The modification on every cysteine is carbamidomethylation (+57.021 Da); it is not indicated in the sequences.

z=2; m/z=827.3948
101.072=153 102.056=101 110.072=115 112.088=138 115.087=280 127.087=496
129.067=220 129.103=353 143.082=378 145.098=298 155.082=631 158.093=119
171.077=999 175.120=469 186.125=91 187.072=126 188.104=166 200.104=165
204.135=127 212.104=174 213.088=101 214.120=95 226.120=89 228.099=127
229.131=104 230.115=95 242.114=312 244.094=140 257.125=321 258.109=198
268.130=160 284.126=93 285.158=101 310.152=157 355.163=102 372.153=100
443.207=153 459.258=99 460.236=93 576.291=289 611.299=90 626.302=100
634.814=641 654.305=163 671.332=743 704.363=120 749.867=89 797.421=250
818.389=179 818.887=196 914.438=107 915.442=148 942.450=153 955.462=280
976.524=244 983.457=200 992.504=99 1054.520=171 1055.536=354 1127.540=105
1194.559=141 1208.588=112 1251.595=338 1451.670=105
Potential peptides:
1. GAAGEP(ox)GRDGVPGGPGMR (confidence 40%)
Interpreted peaks: 101.072 a_2, 102.056 imm. E, 112.088 imm. R-NH3, 129.067 b_2, 158.093 y_1-NH3, 175.120 y_1, 200.104 b_3, 212.104 internal PGG, 229.131 a_4, 257.125 b_4, 258.109 internal AGE, 443.207 y_4-NH3, 460.236 y_4, 626.302 y_13-NH3++, 634.814 y_13++, 654.305 y_7-NH3, 671.332 y_7, 818.389 precursor-H2O++, 818.887 precursor-NH3++, 942.450 y_10, 955.462 a_11, 983.457 b_11, 1194.559 b_14, 1251.595 y_13-NH3

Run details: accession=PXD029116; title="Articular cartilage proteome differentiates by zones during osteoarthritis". Species of origin: Homo sapiens. Sample conditions: material: articular cartilage; extract: superficial zone. The protein sample was treated with trypsin for digestion. Instrument | Q Exactive.